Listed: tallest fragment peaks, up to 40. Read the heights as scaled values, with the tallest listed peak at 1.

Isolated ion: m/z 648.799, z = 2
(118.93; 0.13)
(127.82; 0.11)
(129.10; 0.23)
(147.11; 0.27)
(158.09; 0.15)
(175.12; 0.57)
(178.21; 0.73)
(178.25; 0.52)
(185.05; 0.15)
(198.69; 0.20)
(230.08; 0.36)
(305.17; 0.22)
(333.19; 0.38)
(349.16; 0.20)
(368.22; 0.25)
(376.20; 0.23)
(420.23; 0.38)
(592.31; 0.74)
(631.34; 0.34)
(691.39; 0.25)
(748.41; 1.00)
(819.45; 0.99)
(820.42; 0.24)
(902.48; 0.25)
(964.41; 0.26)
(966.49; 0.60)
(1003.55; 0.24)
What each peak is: 147.11: y1 | 333.19: y2 | 420.23: y3 | 592.31: y5 | 691.39: y6 | 748.41: y7 | 966.49: y9 | 230.08: b2 | 964.41: b10 | 129.10: y1-H2O | 902.48: y9-CH4SO
Top candidate: NDTM(ox)AGVTASWK 99%
Formula: C54H85N15O20S
Bond coverage: 8 of 11
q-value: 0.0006
Source protein: Uncharacterized protein (I4F81_009576, A0ACC3CBB7)
Protein positions: 229-240
Neutral mass: 1295.583 Da

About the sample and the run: The sample under study is from Pyropia haitanensis. The study asks how the intertidal red alga Neoporphyra haitanensis responds at the protein level to desiccation and rehydration cycling. Thalli were air-dried to set relative water contents and then rehydrated. These runs compare fully hydrated thalli with thalli dried to 5% relative water content, using label-free proteomics. Experimental condition: material: thalli; treatment: desiccation to 5% relative water content. Protease used: trypsin. Measured on Orbitrap Fusion Lumos (HCD).